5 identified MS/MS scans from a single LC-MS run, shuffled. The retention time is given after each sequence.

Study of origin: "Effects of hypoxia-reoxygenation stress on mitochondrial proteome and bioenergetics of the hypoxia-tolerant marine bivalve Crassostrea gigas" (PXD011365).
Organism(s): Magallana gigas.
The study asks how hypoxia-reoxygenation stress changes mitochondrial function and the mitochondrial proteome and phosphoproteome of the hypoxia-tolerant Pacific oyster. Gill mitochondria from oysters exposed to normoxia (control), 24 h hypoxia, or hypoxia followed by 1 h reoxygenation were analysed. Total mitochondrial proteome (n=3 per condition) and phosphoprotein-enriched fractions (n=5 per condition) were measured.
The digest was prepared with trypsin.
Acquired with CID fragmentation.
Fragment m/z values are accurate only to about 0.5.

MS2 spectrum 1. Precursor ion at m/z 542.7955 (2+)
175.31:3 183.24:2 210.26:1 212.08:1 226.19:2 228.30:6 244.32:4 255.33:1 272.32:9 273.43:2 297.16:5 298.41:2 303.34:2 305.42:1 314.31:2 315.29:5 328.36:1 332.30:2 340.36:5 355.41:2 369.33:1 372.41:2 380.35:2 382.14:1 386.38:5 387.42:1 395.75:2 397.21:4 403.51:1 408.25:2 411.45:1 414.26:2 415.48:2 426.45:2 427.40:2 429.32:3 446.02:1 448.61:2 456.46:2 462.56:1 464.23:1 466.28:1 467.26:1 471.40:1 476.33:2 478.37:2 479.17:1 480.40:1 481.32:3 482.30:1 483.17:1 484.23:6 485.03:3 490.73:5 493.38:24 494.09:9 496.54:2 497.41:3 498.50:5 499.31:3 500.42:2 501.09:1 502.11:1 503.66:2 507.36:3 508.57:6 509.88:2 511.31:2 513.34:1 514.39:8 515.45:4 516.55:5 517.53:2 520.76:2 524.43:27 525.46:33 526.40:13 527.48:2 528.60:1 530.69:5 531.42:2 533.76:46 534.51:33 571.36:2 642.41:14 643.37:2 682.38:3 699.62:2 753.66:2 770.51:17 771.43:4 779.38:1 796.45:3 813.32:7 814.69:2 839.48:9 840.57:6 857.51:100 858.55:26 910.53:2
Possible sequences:
- VKSQQQNPR (high)
Labelled peaks:
175.31,y1
228.30,b2
272.32,y2
315.29,b3
386.38,y3
387.42,y3 M+1
429.32,y7++
493.38,y8++
497.41,y4-NH3
514.39,y4
533.76,parent-H2O++
642.41,y5
643.37,y5 M+1
682.38,b6-NH3
699.62,b6
770.51,y6
771.43,y6 M+1
796.45,b7-NH3
839.48,y7-H2O
857.51,y7
858.55,y7 M+1
Recorded at 0.0 min

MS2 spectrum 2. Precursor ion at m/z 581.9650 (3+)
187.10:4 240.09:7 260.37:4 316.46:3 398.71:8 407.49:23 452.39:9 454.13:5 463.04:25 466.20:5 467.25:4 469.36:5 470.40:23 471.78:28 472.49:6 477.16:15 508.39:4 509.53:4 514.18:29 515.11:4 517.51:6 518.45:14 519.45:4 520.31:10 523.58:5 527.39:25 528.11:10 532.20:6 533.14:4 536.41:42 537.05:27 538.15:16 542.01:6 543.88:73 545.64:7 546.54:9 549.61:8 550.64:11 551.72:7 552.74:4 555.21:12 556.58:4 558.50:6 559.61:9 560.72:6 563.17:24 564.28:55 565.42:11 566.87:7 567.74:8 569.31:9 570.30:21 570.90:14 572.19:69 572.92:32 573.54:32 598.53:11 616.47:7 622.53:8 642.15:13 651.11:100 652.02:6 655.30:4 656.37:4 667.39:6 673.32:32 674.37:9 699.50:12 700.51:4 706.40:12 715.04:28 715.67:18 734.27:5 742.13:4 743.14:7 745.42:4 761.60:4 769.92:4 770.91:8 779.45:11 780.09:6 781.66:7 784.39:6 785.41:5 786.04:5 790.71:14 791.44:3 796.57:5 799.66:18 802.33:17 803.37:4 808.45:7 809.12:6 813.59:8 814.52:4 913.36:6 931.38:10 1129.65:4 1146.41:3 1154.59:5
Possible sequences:
- DAEKGGDEENTKPLLK (high)
Labelled peaks:
187.10,b2
407.49,y7++
463.04,y8-H2O++
466.20,b9++
470.40,y4
471.78,y8++
477.16,y13+++
514.18,b10-H2O++ or y14-H2O+++
520.31,y14+++
536.41,y9++
543.88,y15+++
573.54,b11++
598.53,y5
622.53,y11++
651.11,y12++
655.30,b7-H2O
673.32,b7
674.37,b7 M+1
699.50,y6
700.51,y6 M+1
715.04,y13++
779.45,y14++
796.57,y7-NH3
799.66,b15++
802.33,b8
803.37,b8 M+1
813.59,y7
814.52,y7 M+1
931.38,b9
1146.41,b11
Recorded at 18.6 min

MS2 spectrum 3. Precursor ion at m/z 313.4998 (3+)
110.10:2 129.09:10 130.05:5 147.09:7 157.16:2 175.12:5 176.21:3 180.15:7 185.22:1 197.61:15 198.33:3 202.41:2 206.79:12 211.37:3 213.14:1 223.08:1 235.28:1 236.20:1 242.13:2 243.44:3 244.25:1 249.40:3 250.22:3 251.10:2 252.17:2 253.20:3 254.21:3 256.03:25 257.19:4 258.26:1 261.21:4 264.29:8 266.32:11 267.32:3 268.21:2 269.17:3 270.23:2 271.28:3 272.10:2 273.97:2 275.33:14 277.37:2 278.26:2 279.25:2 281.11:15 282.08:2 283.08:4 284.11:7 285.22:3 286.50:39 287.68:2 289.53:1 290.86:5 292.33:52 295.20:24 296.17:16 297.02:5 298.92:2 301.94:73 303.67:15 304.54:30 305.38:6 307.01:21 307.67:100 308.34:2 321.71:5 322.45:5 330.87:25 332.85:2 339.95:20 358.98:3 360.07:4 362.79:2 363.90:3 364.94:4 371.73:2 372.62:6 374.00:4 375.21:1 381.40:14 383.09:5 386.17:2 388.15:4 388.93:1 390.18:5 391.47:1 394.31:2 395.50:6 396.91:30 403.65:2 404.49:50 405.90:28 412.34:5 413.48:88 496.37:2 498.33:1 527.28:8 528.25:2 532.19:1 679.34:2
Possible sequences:
- IM[+15.9949]EHHKK (fairly high)
Labelled peaks:
110.10,imm. H
129.09,y1-H2O
147.09,y1
206.79,y3++
261.21,b2
264.29,b4++
275.33,y2 or y4++
307.67,parent-H2O+++
330.87,y5-H2O++
339.95,y5++
390.18,b3
396.91,b6++
412.34,y3
413.48,y6++
527.28,b4
528.25,b4 M+1
Recorded at 5.9 min

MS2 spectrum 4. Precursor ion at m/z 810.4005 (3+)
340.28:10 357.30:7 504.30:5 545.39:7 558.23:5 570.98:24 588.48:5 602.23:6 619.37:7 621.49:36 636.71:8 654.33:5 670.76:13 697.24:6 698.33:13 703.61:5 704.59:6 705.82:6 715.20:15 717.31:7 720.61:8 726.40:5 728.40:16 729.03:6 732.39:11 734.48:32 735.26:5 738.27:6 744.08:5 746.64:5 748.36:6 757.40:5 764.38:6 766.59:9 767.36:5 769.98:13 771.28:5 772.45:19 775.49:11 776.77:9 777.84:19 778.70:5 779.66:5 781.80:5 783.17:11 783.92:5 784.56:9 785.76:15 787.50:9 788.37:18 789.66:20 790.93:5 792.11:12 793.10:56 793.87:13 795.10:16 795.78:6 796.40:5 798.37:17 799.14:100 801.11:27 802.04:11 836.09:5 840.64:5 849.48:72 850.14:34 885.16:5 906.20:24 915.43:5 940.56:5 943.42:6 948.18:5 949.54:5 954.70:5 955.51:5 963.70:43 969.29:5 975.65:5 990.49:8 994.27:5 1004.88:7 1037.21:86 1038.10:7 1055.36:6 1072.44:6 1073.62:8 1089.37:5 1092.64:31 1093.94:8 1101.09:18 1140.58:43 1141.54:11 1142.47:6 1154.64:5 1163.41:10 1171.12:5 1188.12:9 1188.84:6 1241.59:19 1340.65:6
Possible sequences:
- NNQM[+15.9949]DISGNVVTPEEFLQHLK (high)
Labelled peaks:
504.30,b4
570.98,y9++
621.49,y10++
670.76,y11++
715.20,b6-NH3
720.61,y12++
732.39,b6
734.48,y19+++
772.45,y20+++
777.84,y13++
849.48,y15++
906.20,y16++
963.70,y17++
990.49,b9
1037.21,y18++
1089.37,b10
1101.09,y19++
1140.58,y9
1141.54,y9 M+1
1241.59,y10
1340.65,y11
Recorded at 72.9 min

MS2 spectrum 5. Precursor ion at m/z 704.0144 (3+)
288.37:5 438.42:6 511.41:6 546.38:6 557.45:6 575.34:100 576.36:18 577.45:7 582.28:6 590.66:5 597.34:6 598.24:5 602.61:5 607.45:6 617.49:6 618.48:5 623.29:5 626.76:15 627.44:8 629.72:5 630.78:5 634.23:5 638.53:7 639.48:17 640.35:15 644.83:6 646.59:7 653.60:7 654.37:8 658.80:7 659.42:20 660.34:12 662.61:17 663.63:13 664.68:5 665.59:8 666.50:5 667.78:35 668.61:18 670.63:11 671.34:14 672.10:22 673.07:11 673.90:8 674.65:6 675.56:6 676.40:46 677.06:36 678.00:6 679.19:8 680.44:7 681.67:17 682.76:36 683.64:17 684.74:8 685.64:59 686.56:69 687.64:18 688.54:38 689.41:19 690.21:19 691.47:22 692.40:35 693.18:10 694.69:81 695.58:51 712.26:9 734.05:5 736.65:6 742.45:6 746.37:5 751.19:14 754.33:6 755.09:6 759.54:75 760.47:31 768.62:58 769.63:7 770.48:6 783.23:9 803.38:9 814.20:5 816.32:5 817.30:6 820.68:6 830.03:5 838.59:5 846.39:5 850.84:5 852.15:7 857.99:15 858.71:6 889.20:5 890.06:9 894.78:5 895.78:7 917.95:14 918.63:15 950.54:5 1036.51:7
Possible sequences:
- M[+15.9949]QGNVSHPDVGNVALPGVM[+15.9949]R (high)
Labelled peaks:
546.38,b5
575.34,y5
576.36,y5 M+1
626.76,b12++
671.34,y13++ or y6-NH3
676.40,b13++
688.54,y6
689.41,y6 M+1
712.26,b14++
759.54,y7
760.47,y7 M+1
768.62,b15++
783.23,y15++
858.71,y8
917.95,y18++
Recorded at 44.0 min